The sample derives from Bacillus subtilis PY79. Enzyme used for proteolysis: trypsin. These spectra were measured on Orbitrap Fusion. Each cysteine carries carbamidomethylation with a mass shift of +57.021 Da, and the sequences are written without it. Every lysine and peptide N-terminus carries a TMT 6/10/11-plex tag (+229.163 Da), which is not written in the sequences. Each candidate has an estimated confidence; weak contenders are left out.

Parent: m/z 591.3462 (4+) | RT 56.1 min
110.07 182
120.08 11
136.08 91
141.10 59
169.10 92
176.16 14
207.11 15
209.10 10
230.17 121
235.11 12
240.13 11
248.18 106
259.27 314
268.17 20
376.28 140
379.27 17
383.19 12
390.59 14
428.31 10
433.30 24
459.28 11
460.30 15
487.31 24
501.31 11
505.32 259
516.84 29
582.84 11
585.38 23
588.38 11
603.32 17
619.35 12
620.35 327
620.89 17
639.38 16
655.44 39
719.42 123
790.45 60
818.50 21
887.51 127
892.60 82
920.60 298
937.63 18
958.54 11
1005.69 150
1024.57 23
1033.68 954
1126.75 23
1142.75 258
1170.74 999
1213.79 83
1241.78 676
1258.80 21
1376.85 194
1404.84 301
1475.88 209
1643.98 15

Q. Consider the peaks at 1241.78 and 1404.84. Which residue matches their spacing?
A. Gap: 163.06 | Match: tyrosine (Y) | Residue mass: 163.06

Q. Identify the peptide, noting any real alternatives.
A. KIGYLHAYAPAVN[Deamidated]EK
Estimated probability: 99%
Next best: -

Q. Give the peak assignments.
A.
376.28 → y1 +K
505.32 → y2 +E
620.35 → y3 +N[Deamidated]
719.42 → y4 +V
790.45 → y5 +A
887.51 → y6 +P
958.54 → y7 +A
379.27 → b3(2+) +KIG
920.60 → b4 +Y
1033.68 → b5 +L
1170.74 → b6 +H
1241.78 → b7 +A
1404.84 → b8 +Y
1475.88 → b9 +A
1643.98 → b11 +PA
487.31 → y2-H2O
603.32 → y3-NH3
892.60 → a4
1005.69 → a5
1142.75 → a6
1213.79 → a7
1376.85 → a8
141.10 → internal AP-CO
169.10 → internal AP
207.11 → internal AY-CO
209.10 → internal HA
235.11 → internal AY
240.13 → internal APA
268.17 → internal PAV
383.19 → internal PAVN[Deamidated]
110.07 → immonium H
136.08 → immonium Y
230.17 → cleaved tag

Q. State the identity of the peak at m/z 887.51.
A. That peak, m/z 887.51, is y6: the last 6 residues (PAVNEK), charge 1+.

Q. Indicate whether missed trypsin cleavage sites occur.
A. 1 missed, following K1.

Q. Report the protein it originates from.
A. Uncharacterized protein YfkD (yfkD, O34579), residues 200 to 214.

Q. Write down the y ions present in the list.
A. y1, y2, y3, y4, y5, y6 and y7.